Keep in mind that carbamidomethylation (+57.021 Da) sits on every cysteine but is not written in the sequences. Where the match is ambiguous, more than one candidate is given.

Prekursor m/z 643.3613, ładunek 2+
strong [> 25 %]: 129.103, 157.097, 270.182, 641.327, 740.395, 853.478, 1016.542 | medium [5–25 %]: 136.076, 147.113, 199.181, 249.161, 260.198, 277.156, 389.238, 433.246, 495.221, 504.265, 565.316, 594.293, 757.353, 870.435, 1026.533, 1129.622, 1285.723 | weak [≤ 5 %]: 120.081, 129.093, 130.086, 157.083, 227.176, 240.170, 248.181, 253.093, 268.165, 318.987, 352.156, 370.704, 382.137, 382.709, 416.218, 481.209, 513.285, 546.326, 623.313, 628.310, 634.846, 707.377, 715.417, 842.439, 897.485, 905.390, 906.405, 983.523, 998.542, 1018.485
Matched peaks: 147.11 (y1) | 260.20 (y2) | 389.24 (y3) | 504.27 (y4) | 641.33 (y5) | 740.40 (y6) | 370.70 (y6^2) | 853.48 (y7) | 1016.54 (y8) | 1129.62 (y9) | 565.32 (y9^2) | 157.10 (b1) | 270.18 (b2) | 433.25 (b3) | 546.33 (b4) | 897.49 (b7) | 1026.53 (b8) | 130.09 (y1-NH3) | 623.31 (y5-H2O) | 998.54 (y8-H2O) | 129.10 (a1) | 634.85 (prec-NH3^2) | 1285.72 (prec) | 249.16 (IY-CO internal) | 253.09 (HD internal) | 277.16 (IY internal) | 382.14 (HDE internal) | 495.22 (HDEL internal) | 513.29 (YLVH internal) | 136.08 (imm(Y))
Plausible peptides:
1. (carb)-IIYLVHDELK | 85%
Modified residues: carbamylation on the N-terminus
Formula: C60H96N14O17
Mass error: +0.2 ppm
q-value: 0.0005
Residues the ladder does not order: none

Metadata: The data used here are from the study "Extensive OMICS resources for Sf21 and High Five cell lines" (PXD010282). Organisms in this study: Spodoptera frugiperda and Trichoplusia ni. Conditions of this sample: strain: High Five; material: cells; extract: tryptic peptides, high pH reversed-phase prefractionated; method: MaxQuant Andromeda peak list, HCD FTMS. The sample was digested using trypsin. The peak lists were processed by MaxQuant, which moves fragments of known charge to their 1+ m/z.